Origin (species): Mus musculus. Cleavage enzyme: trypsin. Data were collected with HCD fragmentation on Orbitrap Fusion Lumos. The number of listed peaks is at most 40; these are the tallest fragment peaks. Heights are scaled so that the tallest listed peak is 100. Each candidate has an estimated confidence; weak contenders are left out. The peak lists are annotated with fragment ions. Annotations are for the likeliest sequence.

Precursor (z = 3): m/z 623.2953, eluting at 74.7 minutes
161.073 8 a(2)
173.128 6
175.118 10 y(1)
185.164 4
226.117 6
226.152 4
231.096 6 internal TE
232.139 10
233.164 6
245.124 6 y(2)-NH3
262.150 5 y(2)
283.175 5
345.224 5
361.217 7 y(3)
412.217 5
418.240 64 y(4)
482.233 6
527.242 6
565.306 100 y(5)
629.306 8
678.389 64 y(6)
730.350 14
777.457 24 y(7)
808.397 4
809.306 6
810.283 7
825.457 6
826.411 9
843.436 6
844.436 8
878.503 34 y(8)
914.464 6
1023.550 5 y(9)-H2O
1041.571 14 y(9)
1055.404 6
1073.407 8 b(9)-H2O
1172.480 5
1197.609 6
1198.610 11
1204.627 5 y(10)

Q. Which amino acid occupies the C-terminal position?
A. Arginine (R).

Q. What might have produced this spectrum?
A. GMTEMNYYTVLFGVSR (near certain, 99%)